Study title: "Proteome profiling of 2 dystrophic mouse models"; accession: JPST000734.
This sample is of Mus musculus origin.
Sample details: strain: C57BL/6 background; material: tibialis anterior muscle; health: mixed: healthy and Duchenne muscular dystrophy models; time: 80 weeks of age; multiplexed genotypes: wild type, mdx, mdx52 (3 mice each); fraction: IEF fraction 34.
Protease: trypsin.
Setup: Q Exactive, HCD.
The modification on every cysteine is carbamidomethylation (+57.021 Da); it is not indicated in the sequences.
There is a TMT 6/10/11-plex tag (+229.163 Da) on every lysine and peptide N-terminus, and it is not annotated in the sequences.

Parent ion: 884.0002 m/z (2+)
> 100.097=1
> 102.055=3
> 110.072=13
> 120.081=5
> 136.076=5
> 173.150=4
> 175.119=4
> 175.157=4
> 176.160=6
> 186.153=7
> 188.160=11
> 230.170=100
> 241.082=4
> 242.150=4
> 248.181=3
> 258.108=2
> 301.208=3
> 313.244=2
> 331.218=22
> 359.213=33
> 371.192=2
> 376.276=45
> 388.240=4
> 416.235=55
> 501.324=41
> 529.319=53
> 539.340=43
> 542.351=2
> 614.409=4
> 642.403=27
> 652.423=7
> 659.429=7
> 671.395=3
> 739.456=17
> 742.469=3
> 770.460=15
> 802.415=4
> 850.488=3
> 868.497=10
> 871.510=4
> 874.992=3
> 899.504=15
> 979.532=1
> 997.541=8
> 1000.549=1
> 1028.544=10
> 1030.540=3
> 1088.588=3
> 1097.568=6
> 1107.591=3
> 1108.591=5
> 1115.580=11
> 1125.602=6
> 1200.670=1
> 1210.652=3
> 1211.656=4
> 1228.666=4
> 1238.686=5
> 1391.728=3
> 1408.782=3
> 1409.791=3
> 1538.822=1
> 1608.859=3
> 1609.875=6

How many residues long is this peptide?
The peptide has 11 residues.

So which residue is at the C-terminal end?
Lysine [K].

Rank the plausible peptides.
EGILQEESIYK (very strong)

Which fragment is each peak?
376.276: y1, 539.340: y2, 652.423: y3, 739.456: y4, 868.497: y5, 997.541: y6, 1125.602: y7, 1238.686: y8, 1408.782: y10, 359.213: b1, 416.235: b2, 529.319: b3, 642.403: b4, 770.460: b5, 899.504: b6, 1028.544: b7, 1115.580: b8, 1228.666: b9, 1391.728: b10, 850.488: y5-H2O, 979.532: y6-H2O, 1107.591: y7-H2O, 1097.568: b8-H2O, 1210.652: b9-H2O, 331.218: a1, 388.240: a2, 501.324: a3, 614.409: a4, 742.469: a5, 871.510: a6, 1000.549: a7, 1200.670: a9, 874.992: precursor-H2O++, 242.150: int. LQ, 258.108: int. QE, 371.192: int. LQE, 102.055: Imm-E, 136.076: Imm-Y, 230.170: tag ion, 1211.656: b9-H2O isotope, 1409.791: y10 isotope

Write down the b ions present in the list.
b1, b2, b3, b4, b5, b6, b7, b8, b9 and b10.

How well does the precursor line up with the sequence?
-0.5 ppm, based on a calculated m/z of 884.0007.

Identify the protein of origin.
FYVE and coiled-coil domain-containing protein 1 (Fyco1, Q8VDC1), residues 811 to 821.